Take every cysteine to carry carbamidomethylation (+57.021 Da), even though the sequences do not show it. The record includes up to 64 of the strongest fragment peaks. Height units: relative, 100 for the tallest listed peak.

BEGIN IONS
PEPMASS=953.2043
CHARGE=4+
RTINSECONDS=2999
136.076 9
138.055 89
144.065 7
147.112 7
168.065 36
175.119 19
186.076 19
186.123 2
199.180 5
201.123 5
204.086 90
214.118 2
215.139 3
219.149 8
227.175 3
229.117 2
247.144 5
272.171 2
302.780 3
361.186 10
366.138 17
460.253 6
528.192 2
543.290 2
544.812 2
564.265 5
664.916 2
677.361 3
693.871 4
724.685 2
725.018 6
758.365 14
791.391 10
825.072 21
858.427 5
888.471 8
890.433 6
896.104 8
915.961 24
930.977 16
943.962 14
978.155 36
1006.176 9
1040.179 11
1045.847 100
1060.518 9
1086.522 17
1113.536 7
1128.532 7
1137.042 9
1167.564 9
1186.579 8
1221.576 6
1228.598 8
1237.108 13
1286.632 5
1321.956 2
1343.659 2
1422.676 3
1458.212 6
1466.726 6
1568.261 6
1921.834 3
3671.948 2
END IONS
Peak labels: 175.119 -> y1; 693.871 -> y12++; 915.961 -> y15++; 1086.522 -> y18++; 724.685 -> y18+++; 1137.042 -> y19++; 758.365 -> y19+++; 1186.579 -> y20++; 791.391 -> y20+++; 1237.108 -> y21++; 825.072 -> y21+++; 1286.632 -> y22++; 1343.659 -> y23++; 896.104 -> y23+++; 247.144 -> b2; 361.186 -> b3; 460.253 -> b4; 1128.532 -> y19-NH3++; 1228.598 -> y21-NH3++; 543.290 -> b5-H2O; 219.149 -> a2; 138.055 -> HexNAc fragment oxonium; 144.065 -> HexNAc fragment oxonium; 168.065 -> HexNAc-2H2O oxonium; 186.076 -> HexNAc-H2O oxonium; 204.086 -> HexNAc oxonium; 366.138 -> HexHexNAc oxonium; 528.192 -> Hex2HexNAc oxonium; 978.155 -> Y0+++; 1045.847 -> Y1+++; 1113.536 -> Y2+++; 1167.564 -> Y3+++; 1221.576 -> Y4+++; 1466.726 -> Y0++; 1568.261 -> Y1++; 186.123 -> internal VN-CO; 201.123 -> internal VT; 214.118 -> internal VN; 215.139 -> internal LT
Suggested sequence: FVNVTVTPEDQCRPNNVCTGVLTRR plus an N-glycan near 876 Da; its composition is open, taking the precursor as the M+1 isotope peak
Confidence: 0.90

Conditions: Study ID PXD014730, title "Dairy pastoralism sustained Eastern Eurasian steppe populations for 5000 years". The sample was prepared from Homo sapiens. Experimental condition: material: dental calculus; extract: demineralized, SP3 protein extraction. Protease used: trypsin. Instrument for these spectra: Q Exactive.